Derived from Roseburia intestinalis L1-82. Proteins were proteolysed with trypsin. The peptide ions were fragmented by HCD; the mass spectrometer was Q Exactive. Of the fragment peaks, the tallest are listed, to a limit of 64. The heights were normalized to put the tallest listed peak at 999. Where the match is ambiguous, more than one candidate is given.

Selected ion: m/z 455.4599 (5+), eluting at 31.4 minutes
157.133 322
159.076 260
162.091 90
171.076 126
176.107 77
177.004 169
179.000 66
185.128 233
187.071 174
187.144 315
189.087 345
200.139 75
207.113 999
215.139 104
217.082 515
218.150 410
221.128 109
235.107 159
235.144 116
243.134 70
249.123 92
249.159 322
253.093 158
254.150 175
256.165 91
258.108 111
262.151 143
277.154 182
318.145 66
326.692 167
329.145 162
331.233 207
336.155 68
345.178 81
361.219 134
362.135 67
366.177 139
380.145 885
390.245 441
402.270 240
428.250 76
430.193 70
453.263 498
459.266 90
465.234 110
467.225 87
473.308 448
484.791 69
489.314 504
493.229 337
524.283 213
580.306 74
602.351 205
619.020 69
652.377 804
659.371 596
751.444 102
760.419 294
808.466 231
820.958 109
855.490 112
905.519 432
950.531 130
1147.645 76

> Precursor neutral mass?
It is 2272.263 Da, since (m/z − 1.00728) × 5 gives that value.

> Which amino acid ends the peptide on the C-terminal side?
Lysine, written K.

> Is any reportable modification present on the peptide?
None.

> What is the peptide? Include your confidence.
{"IASFTIDHIKLEPGVYVSRK": "99%"}

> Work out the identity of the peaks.
652.377: y5, 489.314: y4, 453.263: y8^2, 390.245: y3, 905.519: y8, 157.133: a2, 185.128: b2, 808.466: y7, 254.150: b3-H2O, 326.692: y5^2, 366.177: int IDH, 820.958: y14^2, 751.444: y6, 467.225: int TIDH, 1147.645: y10, 619.020: y16^3, 336.155: int SFT, 318.145: int SFT-H2O

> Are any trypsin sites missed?
Number missed: 2, directly after K10 and R19.

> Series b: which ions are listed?
b2.

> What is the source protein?
S-ribosylhomocysteine lyase (luxS, C7GD57), residues 4 to 23.

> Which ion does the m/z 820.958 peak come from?
That's y14^2 at m/z 820.958, in other words the last 14 residues (DHIKLEPGVYVSRK), charge 2+.